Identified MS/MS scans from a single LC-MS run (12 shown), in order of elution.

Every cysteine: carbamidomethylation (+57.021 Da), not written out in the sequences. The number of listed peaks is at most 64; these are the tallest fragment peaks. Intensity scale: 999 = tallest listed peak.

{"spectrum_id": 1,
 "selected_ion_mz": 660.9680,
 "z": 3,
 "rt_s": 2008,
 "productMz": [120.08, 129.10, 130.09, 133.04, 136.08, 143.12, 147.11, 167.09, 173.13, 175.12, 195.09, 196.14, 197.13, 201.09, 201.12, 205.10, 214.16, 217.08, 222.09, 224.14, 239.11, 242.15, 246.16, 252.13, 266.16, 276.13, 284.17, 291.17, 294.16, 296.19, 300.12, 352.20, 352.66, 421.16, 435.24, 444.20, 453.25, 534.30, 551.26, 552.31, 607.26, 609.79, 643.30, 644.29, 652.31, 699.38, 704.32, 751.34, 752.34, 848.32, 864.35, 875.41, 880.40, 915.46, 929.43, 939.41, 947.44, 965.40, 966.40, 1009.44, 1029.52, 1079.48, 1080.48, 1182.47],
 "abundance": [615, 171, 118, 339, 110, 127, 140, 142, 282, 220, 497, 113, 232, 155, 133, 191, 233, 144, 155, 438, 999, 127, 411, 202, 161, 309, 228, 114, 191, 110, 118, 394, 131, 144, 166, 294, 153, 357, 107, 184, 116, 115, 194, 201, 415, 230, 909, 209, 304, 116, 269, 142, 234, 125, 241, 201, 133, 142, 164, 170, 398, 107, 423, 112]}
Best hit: THITVFTDTTCPYCHK - 0.99
Peaks accounted for: 120.08: imm F, 129.10: y1-H2O+, 130.09: y1-NH3+, 133.04: imm C(cam), 136.08: imm Y, 147.11: y1+, 239.11: b2+, 266.16: y2-H2O+, 284.17: y2+, 352.20: b3+, 352.66: y5++, 421.16: int CPY, 435.24: b4-H2O+, 444.20: y3+, 453.25: b4+, 534.30: b5-H2O+, 552.31: b5+, 607.26: y4+, 699.38: b6+, 704.32: y5+, 864.35: y6+, 915.46: b8+, 965.40: y7+, 966.40: y7+ M+1

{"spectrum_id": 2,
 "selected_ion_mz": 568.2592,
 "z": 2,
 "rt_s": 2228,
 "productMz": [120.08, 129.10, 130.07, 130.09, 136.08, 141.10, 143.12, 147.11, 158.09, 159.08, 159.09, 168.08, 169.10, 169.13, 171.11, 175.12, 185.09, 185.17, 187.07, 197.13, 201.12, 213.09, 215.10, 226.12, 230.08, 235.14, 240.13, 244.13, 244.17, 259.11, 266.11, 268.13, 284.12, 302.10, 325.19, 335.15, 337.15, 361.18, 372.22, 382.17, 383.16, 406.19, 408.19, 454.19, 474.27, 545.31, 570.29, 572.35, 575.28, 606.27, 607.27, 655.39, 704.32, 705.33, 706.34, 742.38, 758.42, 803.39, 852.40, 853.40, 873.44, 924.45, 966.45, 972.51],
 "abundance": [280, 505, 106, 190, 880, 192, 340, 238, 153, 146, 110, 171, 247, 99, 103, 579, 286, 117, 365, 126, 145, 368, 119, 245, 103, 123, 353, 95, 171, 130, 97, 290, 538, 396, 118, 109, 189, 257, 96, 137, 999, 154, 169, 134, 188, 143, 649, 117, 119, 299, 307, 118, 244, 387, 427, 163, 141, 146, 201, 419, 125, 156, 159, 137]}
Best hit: DPAFVAEACR - 0.90
Peaks accounted for: 120.08: imm F, 158.09: y1-NH3+, 175.12: y1+, 185.09: a2+, 213.09: b2+, 266.11: b3-H2O+, 284.12: b3+, 335.15: y2+, 406.19: y3+, 606.27: y5+, 705.33: y6+, 852.40: y7+

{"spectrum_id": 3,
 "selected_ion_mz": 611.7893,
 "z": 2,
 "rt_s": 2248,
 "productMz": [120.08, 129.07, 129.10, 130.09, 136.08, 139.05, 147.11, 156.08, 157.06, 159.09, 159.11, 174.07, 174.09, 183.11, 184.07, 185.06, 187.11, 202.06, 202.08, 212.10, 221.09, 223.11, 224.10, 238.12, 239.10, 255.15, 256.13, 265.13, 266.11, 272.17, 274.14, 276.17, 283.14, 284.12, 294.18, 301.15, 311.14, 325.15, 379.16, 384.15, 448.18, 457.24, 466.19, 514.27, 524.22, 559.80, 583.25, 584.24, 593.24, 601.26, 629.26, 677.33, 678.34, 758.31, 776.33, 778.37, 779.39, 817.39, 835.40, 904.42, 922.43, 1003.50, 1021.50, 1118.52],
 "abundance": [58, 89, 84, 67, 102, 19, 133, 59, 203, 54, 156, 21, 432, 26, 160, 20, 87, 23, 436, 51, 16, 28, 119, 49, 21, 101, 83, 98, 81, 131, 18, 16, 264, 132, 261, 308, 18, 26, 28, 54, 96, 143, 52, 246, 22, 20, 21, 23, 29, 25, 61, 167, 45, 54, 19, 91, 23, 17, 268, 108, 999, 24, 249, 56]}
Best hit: NSVSGTYGYFK - 0.99
Peaks accounted for: 120.08: imm F, 129.10: y1-H2O+, 130.09: y1-NH3+, 136.08: imm Y, 147.11: y1+, 159.11: int SV-CO, 174.09: a2+, 184.07: b2-H2O+, 185.06: b2-NH3+, 187.11: int SV, 202.08: b2+, 221.09: int YG, 256.13: int SVS-H2O, 274.14: int SVS, 276.17: y2-H2O+, 283.14: b3-H2O+, 284.12: b3-NH3+, 294.18: y2+, 301.15: b3+, 311.14: int YF, 379.16: int GTYG, 384.15: int YGY, 457.24: y3+, 514.27: y4+, 677.33: y5+, 778.37: y6+, 817.39: y7-H2O+, 835.40: y7+, 904.42: y8-H2O+, 922.43: y8+, 1003.50: y9-H2O+, 1021.50: y9+

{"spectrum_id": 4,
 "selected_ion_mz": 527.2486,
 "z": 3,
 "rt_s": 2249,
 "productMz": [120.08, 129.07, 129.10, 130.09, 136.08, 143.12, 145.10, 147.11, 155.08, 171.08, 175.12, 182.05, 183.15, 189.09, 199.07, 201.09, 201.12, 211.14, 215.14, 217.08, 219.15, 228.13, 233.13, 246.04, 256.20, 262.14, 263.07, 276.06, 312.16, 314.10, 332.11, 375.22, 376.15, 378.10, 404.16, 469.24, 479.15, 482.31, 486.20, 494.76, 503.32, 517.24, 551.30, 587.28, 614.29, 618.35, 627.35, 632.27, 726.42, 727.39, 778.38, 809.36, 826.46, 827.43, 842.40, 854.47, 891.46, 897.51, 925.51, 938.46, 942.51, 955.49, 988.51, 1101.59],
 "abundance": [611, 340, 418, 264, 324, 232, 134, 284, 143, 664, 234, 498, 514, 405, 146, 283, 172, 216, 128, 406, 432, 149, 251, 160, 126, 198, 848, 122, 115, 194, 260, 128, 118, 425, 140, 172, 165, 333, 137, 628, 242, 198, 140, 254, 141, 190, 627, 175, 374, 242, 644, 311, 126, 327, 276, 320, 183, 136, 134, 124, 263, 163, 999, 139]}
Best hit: TDDM[Oxidation]LPICDKLDK - 0.99
Peaks accounted for: 129.10: y1-H2O+, 130.09: y1-NH3+, 147.11: y1+, 189.09: a2+, 199.07: b2-H2O+, 217.08: b2+, 262.14: y2+, 314.10: b3-H2O+, 332.11: b3+, 375.22: y3+, 376.15: int DM[Oxidation]L, 378.10: int DDM[Oxidation], 404.16: int CDK, 479.15: b4+, 486.20: int PICD, 494.76: y8++, 503.32: y4+, 517.24: int ICDK, 551.30: y9++, 618.35: y5+, 778.38: y6+, 891.46: y7+, 988.51: y8+, 1101.59: y9+

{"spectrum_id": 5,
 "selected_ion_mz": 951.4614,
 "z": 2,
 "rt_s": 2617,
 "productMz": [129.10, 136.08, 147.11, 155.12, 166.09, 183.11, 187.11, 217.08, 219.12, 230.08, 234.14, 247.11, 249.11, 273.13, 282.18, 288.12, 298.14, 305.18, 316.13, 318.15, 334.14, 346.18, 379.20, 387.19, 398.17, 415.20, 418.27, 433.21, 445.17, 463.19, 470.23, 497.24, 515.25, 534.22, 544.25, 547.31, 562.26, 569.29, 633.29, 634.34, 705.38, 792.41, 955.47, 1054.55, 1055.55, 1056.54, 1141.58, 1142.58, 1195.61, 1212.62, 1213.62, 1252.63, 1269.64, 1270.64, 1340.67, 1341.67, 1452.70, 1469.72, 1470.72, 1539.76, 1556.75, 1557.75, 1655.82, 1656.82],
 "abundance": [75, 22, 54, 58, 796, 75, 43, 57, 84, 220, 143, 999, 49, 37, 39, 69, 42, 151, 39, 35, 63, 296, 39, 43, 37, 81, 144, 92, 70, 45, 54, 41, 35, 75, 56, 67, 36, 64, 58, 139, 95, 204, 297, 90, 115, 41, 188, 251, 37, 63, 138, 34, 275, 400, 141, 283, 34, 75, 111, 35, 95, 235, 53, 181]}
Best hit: VM[Oxidation]VSEAGASVYSASELASK - 0.99
Peaks accounted for: 129.10: y1-H2O+, 136.08: imm Y, 147.11: y1+, 183.11: b2-CH4SO+, 187.11: int VS, 217.08: int SE, 219.12: a2+, 234.14: y2+, 247.11: b2+, 282.18: b3-CH4SO+, 288.12: int SEA, 305.18: y3+, 316.13: int M[Oxidation]VS-H2O, 334.14: int M[Oxidation]VS, 346.18: b3+, 387.19: int VSEA, 415.20: b4-H2O+, 418.27: y4+, 433.21: b4+, 463.19: int M[Oxidation]VSE, 544.25: b5-H2O+, 547.31: y5+, 562.26: b5+, 569.29: b6-CH4SO+, 633.29: b6+, 634.34: y6+, 705.38: y7+, 792.41: y8+, 955.47: y9+, 1054.55: y10+, 1055.55: y10+ M+1, 1141.58: y11+, 1142.58: y11+ M+1, 1212.62: y12+, 1269.64: y13+, 1270.64: y13+ M+1, 1340.67: y14+, 1469.72: y15+, 1470.72: y15+ M+1, 1556.75: y16+, 1655.82: y17+

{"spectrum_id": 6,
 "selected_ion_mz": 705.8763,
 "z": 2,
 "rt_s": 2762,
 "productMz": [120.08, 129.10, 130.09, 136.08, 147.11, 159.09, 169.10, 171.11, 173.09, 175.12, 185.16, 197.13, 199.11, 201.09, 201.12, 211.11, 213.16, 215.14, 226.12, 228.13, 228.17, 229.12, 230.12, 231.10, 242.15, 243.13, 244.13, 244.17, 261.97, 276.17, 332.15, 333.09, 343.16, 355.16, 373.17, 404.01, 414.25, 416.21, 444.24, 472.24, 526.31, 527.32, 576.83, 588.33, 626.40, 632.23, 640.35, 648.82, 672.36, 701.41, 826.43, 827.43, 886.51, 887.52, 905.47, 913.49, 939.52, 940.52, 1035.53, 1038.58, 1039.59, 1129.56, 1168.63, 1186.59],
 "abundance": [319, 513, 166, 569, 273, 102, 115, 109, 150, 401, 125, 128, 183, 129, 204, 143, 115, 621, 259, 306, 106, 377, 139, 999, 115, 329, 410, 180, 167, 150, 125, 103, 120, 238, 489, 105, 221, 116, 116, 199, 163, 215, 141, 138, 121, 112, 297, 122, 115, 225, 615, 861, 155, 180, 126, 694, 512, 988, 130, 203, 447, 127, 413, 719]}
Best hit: SGVEVIWNHITR - 0.99
Peaks accounted for: 159.09: imm W, 175.12: y1+, 226.12: b3-H2O+, 244.13: b3+, 276.17: y2+, 355.16: b4-H2O+, 373.17: b4+, 444.24: a5+, 472.24: b5+, 526.31: y4+, 640.35: y5+, 826.43: y6+, 939.52: y7+, 1038.58: y8+

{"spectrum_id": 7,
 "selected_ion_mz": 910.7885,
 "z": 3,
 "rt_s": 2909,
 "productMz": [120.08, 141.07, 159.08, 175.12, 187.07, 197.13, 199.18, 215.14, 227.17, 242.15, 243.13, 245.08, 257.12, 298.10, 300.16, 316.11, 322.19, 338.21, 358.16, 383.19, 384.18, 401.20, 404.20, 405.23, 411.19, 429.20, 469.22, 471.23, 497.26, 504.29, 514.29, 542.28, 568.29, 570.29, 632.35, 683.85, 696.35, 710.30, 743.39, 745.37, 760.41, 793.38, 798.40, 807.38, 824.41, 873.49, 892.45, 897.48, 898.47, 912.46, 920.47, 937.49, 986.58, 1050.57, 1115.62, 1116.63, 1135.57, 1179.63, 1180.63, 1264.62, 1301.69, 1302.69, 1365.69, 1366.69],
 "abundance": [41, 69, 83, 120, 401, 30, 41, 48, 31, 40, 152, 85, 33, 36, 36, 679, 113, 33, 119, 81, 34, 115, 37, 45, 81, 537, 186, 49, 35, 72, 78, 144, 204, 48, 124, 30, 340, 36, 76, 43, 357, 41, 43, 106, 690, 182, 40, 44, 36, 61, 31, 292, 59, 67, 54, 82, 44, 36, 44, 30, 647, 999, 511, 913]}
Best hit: GTLELNVHSSVEVTEESGELRFAAR - 0.90
Peaks accounted for: 120.08: imm F, 141.07: b2-H2O+, 159.08: b2+, 175.12: y1+, 383.19: b4-H2O+, 401.20: b4+, 514.29: b5+, 568.29: y10++, 798.40: b15++, 1135.57: y10+, 1264.62: y11+, 1365.69: b13+

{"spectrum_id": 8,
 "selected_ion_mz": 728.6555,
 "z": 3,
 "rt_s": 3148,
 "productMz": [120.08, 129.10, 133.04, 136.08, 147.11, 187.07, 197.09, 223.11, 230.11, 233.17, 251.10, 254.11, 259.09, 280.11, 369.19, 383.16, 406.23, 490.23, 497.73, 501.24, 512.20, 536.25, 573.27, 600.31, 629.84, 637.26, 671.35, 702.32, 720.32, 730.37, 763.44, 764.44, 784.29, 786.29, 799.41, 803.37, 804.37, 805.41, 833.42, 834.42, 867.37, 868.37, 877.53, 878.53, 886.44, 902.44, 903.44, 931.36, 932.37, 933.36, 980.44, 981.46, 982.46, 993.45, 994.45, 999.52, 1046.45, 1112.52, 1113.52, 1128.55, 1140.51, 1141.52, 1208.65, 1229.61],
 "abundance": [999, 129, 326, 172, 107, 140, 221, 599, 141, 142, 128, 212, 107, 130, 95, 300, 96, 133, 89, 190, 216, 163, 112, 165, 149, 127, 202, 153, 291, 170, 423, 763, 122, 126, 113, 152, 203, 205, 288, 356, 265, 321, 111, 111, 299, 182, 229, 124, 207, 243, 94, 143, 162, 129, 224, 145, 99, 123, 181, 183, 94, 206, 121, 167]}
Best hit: TYRDPSLCFLFM[Oxidation]M[Oxidation]NNDK - 0.99
Peaks accounted for: 120.08: imm F, 129.10: y1-H2O+, 133.04: imm C(cam), 136.08: imm Y, 147.11: y1+, 369.19: int RDP, 490.23: y4+, 536.25: b4+, 573.27: y5-CH4SO+, 637.26: y5+, 702.32: b6-H2O+, 784.29: y6+, 833.42: b7+, 867.37: y7-CH4SO+, 931.36: y7+, 993.45: b8+, 1112.52: a9+, 1140.51: b9+

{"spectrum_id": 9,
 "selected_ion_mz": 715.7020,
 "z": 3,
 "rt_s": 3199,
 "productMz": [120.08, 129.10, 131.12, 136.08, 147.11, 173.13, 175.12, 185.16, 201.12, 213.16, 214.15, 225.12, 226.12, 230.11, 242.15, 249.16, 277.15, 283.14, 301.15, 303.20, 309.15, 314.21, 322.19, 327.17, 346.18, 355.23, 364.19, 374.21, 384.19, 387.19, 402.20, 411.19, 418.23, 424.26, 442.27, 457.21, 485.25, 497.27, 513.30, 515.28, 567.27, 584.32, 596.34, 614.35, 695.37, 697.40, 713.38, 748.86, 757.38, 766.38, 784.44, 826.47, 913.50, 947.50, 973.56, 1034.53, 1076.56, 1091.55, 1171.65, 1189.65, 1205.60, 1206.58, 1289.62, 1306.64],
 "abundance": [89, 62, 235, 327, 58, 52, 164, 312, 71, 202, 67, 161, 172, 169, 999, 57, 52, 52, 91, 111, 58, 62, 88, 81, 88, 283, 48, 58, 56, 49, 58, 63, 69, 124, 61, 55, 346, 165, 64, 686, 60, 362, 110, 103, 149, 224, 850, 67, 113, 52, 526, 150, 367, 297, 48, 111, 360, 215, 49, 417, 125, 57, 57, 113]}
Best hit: LVTQATPQTNGSYSLVYFR - 0.99
Peaks accounted for: 120.08: imm F, 136.08: imm Y, 175.12: y1+, 185.16: a2+, 213.16: b2+, 283.14: int TQA-H2O, 301.15: int TQA, 309.15: int TPQ-H2O, 314.21: b3+, 322.19: y2+, 327.17: int TPQ, 346.18: int YSL-H2O, 364.19: int YSL, 402.20: int TQAT, 424.26: b4-H2O+, 442.27: b4+, 485.25: y3+, 513.30: b5+, 584.32: y4+, 596.34: b6-H2O+, 614.35: b6+, 697.40: y5+, 757.38: y13-H2O++, 766.38: y13++, 784.44: y6+, 947.50: y7+, 1034.53: y8+, 1091.55: y9+, 1205.60: y10+, 1289.62: y11-NH3+, 1306.64: y11+

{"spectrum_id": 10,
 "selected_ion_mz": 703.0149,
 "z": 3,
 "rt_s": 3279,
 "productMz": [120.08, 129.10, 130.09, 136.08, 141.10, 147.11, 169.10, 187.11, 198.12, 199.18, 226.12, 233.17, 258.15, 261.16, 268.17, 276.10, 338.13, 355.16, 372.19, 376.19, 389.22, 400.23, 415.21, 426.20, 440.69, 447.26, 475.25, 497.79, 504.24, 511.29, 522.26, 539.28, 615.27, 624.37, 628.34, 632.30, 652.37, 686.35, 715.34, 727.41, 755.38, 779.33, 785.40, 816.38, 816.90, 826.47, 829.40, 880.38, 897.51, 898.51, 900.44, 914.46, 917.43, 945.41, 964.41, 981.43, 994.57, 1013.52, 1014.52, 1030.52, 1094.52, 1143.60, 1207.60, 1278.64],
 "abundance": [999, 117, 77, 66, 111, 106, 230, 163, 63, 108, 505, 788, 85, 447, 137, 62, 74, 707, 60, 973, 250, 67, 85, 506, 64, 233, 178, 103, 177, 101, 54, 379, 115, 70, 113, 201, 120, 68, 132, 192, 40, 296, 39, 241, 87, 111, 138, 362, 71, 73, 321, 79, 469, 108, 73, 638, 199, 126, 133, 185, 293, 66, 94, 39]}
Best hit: FLDVPQEALITTM[Oxidation]QDNQK - 0.99
Peaks accounted for: 120.08: imm F, 129.10: y1-H2O+, 130.09: y1-NH3+, 147.11: y1+, 198.12: int PQ-CO, 226.12: int PQ, 233.17: a2+, 258.15: y2-NH3+, 261.16: b2+, 276.10: int M[Oxidation]Q, 355.16: int PQE, 372.19: y3-NH3+, 376.19: b3+, 389.22: y3+, 426.20: int PQEA, 440.69: y7++, 447.26: a4+, 475.25: b4+, 504.24: y4+, 539.28: int PQEAL, 615.27: y5-NH3+, 632.30: y5+, 652.37: int PQEALI, 715.34: y6-CH4SO+, 779.33: y6+, 816.38: y7-CH4SO+, 816.90: y14++, 829.40: b7+, 880.38: y7+, 900.44: b8+, 917.43: y8-CH4SO+, 964.41: y8-NH3+, 981.43: y8+, 1013.52: b9+, 1014.52: b9+ M+1, 1030.52: y9-CH4SO+, 1094.52: y9+, 1143.60: y10-CH4SO+, 1207.60: y10+, 1278.64: y11+

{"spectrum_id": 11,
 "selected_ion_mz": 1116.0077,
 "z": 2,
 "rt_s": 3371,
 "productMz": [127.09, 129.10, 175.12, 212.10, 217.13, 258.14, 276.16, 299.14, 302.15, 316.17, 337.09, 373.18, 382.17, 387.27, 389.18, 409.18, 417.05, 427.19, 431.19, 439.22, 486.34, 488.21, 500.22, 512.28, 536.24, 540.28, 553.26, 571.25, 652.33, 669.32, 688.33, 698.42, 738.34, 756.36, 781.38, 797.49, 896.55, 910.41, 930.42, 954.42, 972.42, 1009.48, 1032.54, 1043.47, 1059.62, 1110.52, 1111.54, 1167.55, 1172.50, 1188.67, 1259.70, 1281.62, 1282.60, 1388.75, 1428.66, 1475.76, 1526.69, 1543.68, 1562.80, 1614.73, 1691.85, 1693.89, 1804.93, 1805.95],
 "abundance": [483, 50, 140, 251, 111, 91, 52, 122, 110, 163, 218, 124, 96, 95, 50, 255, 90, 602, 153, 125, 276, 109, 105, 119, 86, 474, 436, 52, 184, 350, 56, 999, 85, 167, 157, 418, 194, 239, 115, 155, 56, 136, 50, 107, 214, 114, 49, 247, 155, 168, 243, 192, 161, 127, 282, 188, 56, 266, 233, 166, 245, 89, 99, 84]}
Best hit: VTDGPFADFNGTVEEVNYEK - 0.99
Peaks accounted for: 129.10: y1-H2O+, 258.14: y2-H2O+, 276.16: y2+, 302.15: int GPF, 316.17: int PFA, 431.19: int PFAD, 439.22: y3+, 536.24: y4-NH3+, 553.26: y4+, 652.33: y5+, 688.33: b7+, 781.38: y6+, 910.41: y7+, 1009.48: y8+, 1110.52: y9+, 1167.55: y10+, 1428.66: y12+, 1543.68: y13+, 1614.73: y14+

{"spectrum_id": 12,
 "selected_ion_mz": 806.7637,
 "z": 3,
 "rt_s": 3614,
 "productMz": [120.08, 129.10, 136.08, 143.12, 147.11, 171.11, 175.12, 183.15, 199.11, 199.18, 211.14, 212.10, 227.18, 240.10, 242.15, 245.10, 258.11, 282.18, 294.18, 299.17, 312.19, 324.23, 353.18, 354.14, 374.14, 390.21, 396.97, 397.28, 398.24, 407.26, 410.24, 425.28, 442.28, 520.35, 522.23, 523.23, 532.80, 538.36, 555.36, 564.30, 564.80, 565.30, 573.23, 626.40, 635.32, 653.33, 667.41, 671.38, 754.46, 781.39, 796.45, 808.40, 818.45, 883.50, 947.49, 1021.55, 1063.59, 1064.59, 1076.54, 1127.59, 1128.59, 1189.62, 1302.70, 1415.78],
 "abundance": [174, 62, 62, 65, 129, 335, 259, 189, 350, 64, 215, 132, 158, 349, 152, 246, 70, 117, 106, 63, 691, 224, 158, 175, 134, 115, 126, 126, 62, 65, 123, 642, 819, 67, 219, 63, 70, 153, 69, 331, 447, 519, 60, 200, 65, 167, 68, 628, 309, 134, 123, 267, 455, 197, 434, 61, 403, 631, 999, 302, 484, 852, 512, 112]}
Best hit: EQNPAIQIVGLQPM[Oxidation]EGAAIPGIR - 0.90
Peaks accounted for: 175.12: y1+, 240.10: b2-H2O+, 258.11: b2+, 282.18: int PAI, 299.17: int GLQ, 354.14: b3-H2O+, 374.14: int PM[Oxidation]E, 398.24: int QIVG, 410.24: int PAIQ, 442.28: y4+, 522.23: b5-H2O+, 555.36: y5+, 564.30: y11++, 564.80: y11++ M+1, 565.30: y11++ M+2, 573.23: int PM[Oxidation]EGAA, 626.40: y6+, 635.32: b6-H2O+, 653.33: b6+, 754.46: y8+, 781.39: b7+, 883.50: y9+, 1063.59: y11-CH4SO+, 1127.59: y11+

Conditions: The proteins were cleaved with trypsin. Instrument: Q Exactive Plus, HCD.